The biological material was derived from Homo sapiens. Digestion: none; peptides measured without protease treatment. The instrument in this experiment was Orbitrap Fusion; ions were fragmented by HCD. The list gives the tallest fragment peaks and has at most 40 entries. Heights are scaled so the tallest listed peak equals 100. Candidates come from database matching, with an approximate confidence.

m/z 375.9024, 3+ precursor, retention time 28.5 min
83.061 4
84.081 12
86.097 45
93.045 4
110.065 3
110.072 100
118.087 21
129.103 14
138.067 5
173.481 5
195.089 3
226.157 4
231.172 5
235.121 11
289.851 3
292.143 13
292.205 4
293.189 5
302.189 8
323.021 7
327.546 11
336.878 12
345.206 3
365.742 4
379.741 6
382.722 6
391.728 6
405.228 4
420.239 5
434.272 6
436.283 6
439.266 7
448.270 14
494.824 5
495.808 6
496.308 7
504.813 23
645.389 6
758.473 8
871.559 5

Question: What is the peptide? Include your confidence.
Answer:
  HPKKPGHILV, probability 99%

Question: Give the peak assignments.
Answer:
immonium H: 110.072
immonium L/I: 86.097
b9++: 504.813
y1: 118.087
b8++: 448.270
internal PGH: 292.143
immonium K-NH3: 84.081
b2: 235.121
b9-H2O++ isotope: 496.308
b8-H2O++: 439.266
b7++: 391.728
b6: 645.389
b7-H2O++: 382.722
b9-H2O++: 495.808
internal KPGH: 420.239
y2: 231.172
y9++: 494.824
internal PK: 226.157
internal PGHI: 405.228
b3-H2O: 345.206
internal GH: 195.089

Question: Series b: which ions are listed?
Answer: b2, b6, b7, b8 and b9.

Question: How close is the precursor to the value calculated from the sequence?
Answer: Compared with the calculated m/z (375.9012), the error amounts to +3.1 ppm.

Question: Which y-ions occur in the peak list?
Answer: y1, y2 and y9.

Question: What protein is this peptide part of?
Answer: Guanylate-binding protein 1 (GBP1, P32455), residues 85 to 94.